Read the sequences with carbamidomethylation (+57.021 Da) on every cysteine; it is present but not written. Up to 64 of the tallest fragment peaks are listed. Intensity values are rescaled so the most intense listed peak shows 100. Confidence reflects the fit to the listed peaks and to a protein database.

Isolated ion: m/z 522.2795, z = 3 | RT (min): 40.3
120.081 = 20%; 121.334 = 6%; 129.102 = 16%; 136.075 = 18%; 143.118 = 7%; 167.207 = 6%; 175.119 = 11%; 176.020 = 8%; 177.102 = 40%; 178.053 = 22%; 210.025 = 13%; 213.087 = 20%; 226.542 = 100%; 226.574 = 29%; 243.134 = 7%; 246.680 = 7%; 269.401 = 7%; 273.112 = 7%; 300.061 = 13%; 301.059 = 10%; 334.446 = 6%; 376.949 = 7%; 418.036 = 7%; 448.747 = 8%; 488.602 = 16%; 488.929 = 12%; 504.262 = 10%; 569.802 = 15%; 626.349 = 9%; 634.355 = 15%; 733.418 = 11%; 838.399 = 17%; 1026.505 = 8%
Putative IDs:
  TPDILEYVGHHKR (prob. 0.99)
Modified residues: none
Chemical formula: C70H109N21O20
Calculated mass: 1563.8158 Da
Share of listed intensity explained: 19%
Backbone bonds with an ion: 6 of 12
Neutral mass: 1563.817 Da
Labelled peaks:
120.081 = 20% "n/a"; 121.334 = 6% "n/a"; 129.102 = 16% "n/a"; 136.075 = 18% "immonium Y"; 143.118 = 7% "n/a"; 167.207 = 6% "n/a"; 175.119 = 11% "y1"; 176.020 = 8% "n/a"; 177.102 = 40% "n/a"; 178.053 = 22% "n/a"; 210.025 = 13% "n/a"; 213.087 = 20% "n/a"; 226.542 = 100% "n/a"; 226.574 = 29% "n/a"; 243.134 = 7% "n/a"; 246.680 = 7% "n/a"; 269.401 = 7% "n/a"; 273.112 = 7% "n/a"; 300.061 = 13% "n/a"; 301.059 = 10% "n/a"; 334.446 = 6% "n/a"; 376.949 = 7% "n/a"; 418.036 = 7% "n/a"; 448.747 = 8% "y7++"; 488.602 = 16% "n/a"; 488.929 = 12% "n/a"; 504.262 = 10% "y8-H2O++"; 569.802 = 15% "y9++"; 626.349 = 9% "y10++"; 634.355 = 15% "y5"; 733.418 = 11% "y6"; 838.399 = 17% "n/a"; 1026.505 = 8% "n/a"

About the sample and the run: The sample is from Fervidobacterium changbaicum. Recorded for this sample: strain: CBS-1; genome: CP026721. The sample was digested using trypsin. Mass spectrometer: Orbitrap Exploris 480.